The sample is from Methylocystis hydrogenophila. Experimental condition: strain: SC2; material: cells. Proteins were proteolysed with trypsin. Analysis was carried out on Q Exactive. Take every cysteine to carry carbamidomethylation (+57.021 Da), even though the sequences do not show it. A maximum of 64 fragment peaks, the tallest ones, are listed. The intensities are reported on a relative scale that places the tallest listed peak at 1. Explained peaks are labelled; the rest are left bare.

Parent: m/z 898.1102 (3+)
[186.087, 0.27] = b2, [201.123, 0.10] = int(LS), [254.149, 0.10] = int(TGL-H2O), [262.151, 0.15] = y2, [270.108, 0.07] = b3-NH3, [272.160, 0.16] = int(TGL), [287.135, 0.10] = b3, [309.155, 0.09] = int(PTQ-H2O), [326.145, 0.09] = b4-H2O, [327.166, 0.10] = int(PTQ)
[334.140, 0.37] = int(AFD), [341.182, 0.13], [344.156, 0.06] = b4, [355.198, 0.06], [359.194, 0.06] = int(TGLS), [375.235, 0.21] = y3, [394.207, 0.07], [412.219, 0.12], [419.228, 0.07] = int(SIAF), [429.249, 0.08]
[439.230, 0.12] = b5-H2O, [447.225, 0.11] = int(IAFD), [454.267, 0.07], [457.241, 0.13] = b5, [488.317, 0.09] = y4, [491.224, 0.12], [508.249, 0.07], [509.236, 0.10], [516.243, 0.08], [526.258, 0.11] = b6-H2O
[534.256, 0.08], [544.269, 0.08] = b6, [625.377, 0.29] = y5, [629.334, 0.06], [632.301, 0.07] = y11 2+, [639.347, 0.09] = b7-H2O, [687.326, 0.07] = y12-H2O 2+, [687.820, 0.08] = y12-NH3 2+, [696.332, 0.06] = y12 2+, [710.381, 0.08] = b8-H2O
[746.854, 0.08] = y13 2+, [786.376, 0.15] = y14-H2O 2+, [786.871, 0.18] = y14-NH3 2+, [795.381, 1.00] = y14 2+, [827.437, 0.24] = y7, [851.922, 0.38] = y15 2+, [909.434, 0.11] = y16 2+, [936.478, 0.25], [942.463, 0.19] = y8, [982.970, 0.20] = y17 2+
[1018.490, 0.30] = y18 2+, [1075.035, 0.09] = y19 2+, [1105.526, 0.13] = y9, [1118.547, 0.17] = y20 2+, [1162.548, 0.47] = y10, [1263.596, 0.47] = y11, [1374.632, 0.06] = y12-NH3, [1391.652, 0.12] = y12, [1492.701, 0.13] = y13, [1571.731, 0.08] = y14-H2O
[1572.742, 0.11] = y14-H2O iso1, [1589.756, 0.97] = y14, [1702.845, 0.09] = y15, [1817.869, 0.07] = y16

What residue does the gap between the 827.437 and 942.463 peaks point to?
The gap comes to 115.026. The residue that fits is aspartate (D), residue mass 115.027.

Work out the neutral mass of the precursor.
2691.309 Da. Working: subtract the proton mass 1.00728 from the m/z, then multiply by 3.

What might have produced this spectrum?
GQTGLSIAFDLPTQTGYDSDHILSR
Confidence: 99%

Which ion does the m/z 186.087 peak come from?
For m/z 186.087, the assignment is b2: the first 2 residues (GQ), charge 1+.